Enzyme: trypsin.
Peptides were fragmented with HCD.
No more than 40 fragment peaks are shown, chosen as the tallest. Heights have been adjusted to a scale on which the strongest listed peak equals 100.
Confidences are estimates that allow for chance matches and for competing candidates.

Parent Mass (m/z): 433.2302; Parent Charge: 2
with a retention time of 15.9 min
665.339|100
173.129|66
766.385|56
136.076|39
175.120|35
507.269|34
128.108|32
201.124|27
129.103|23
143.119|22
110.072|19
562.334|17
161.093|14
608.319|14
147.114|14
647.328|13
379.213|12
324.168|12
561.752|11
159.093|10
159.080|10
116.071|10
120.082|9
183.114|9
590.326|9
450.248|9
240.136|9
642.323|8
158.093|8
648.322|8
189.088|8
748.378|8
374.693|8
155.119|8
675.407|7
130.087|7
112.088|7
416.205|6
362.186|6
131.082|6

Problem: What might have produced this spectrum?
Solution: VTGTGAFGR (very high, 99%)

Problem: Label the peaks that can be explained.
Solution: 112.088 immonium R-17; 120.082 immonium F; 158.093 y1-17; 173.129 a2; 175.120 y1; 183.114 b2-18; 201.124 b2; 240.136 b3-18; 324.168 y7-18(2+); 362.186 y3-17; 374.693 y8-18(2+); 379.213 y3; 450.248 y4; 507.269 y5; 608.319 y6; 647.328 y7-18; 665.339 y7; 748.378 y8-18; 766.385 y8

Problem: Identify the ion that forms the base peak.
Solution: You are looking at y7 at m/z 665.339, which corresponds to the last 7 residues (GTGAFGR), charge 1+.